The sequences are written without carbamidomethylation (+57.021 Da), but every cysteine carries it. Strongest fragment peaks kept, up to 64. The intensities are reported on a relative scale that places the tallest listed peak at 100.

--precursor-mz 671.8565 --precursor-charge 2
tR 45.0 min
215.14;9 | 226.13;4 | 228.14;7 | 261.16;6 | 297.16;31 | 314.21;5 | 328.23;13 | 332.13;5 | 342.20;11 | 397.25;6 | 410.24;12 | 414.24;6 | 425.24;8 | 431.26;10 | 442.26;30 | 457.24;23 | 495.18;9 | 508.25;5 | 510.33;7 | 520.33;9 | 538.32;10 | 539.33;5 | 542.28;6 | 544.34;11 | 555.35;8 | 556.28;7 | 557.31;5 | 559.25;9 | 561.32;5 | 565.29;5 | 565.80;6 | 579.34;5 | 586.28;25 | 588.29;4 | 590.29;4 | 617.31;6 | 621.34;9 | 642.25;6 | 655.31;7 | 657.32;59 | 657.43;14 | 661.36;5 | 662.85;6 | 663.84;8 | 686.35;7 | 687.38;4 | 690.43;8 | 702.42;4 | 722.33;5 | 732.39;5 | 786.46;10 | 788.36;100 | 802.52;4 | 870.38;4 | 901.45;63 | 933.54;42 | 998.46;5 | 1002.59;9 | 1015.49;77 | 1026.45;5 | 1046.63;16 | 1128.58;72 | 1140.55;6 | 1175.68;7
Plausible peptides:
1. TLLNIMAEYFK: 99%
Modified residues: none; Chemical formula: C63H99N13O17S; Calculated monoisotopic mass: 1341.7003 Da; Error: -1.3 ppm; Share of listed intensity explained: 58%; Bond coverage: 8 of 10
Assigned peaks:
328.23 → b3
332.13 → internal MAE
425.24 → b4-NH3
442.26 → b4
457.24 → y3
508.25 → y8++
538.32 → b5-NH3
555.35 → b5
556.28 → y9-NH3++
586.28 → y4
621.34 → y10++
657.32 → y5
662.85 → parent-H2O++
788.36 → y6
901.45 → y7
998.46 → y8-NH3
1015.49 → y8
1128.58 → y9

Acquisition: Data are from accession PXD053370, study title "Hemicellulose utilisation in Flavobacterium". Sampled organism(s): Flavobacterium sp. F52. Sample details: material: whole cells; medium: minimal A medium with glucose. Proteolysis: trypsin. Spectrometer: Orbitrap Fusion.